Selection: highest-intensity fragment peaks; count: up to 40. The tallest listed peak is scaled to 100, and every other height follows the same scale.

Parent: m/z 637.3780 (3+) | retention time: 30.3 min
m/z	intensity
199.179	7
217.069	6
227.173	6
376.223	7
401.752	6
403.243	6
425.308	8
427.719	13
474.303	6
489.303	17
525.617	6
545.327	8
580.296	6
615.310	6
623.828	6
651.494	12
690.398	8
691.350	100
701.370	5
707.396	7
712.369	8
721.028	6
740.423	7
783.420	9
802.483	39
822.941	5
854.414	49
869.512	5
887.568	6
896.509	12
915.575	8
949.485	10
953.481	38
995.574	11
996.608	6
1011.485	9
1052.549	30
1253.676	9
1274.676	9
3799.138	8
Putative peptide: GLQHLYALVLVNNKISK
ID confidence: 90%
Mods: none | Elemental formula: C88H148N24O23 | Monoisotopic mass: 1909.1149 Da | Bond coverage: 4 of 16 | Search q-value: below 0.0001 | Precursor neutral mass: 1909.112 Da | Residues whose order the peaks leave open: G1-A7, V11-K17
Fragment annotation:
mz,ion
802.483,y7
896.509,b8
995.574,b9
783.420,b7
915.575,y8
401.752,y7++

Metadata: The sample material stems from Homo sapiens. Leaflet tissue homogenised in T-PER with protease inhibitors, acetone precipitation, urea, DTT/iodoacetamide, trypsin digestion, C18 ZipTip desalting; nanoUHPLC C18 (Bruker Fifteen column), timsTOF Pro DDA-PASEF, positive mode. Protease: trypsin.